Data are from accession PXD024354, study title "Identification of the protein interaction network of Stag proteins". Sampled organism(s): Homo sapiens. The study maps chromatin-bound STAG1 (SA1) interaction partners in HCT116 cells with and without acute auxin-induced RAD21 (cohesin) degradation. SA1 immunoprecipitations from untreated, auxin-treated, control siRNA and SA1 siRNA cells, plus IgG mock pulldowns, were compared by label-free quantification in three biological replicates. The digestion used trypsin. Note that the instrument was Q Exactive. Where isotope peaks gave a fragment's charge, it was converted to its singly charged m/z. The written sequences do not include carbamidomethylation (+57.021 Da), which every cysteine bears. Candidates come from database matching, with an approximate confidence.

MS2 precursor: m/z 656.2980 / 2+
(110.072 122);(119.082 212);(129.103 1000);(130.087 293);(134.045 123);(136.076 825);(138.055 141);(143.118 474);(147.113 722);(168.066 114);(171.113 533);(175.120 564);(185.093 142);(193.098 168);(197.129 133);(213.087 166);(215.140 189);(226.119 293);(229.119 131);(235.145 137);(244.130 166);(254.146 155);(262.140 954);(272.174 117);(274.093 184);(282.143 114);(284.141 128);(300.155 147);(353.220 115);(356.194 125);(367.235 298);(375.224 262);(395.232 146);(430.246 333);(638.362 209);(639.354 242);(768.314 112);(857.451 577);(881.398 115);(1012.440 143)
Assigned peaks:
134.045: y1
768.314: y6
881.398: y7
1012.440: y8
171.113: b2
300.155: b3
282.143: b3-H2O
143.118: a2
136.076: immonium Y
Sequence: VAEMIREEGYD
Est. probability: 85%
Modifications: none; Formula: C55H86N14O21S; Backbone bonds with an ion: 5 of 10; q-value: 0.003; Neutral mass: 1310.581 Da; Specificity: one end was not made by the enzyme; Order taken from the database: V1-A2, R6-Y10